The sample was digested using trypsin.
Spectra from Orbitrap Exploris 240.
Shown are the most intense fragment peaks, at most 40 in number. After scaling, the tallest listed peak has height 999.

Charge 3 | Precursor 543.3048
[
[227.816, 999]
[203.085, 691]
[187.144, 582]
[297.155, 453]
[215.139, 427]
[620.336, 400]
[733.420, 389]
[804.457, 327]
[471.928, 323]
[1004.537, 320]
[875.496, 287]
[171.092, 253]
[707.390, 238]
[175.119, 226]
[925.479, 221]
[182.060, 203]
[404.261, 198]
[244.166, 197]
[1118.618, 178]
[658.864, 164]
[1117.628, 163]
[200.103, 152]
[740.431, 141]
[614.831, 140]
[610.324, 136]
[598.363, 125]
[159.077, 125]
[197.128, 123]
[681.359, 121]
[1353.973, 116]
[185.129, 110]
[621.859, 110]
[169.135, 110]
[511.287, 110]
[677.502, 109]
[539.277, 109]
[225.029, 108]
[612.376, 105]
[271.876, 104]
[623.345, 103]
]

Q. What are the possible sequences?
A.
1. ITPAQLEAAITDKTR (99%)

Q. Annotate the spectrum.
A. 187.144 (a_2+); 297.155 (PAQ internal); 215.139 (b_2+); 620.336 (y_5+); 733.420 (y_6+); 804.457 (y_7+); 471.928 (y_13+++); 1004.537 (y_9+); 875.496 (y_8+); 707.390 (y_13++); 175.119 (y_1+); 404.261 (y_3+); 658.864 (y_12++); 1117.628 (y_10+); 200.103 (AQ internal); 614.831 (y_11-NH3++); 610.324 (PAQLEA internal); 197.128 (b_2-H2O+); 185.129 (AI internal); 511.287 (b_5+); 623.345 (y_11++)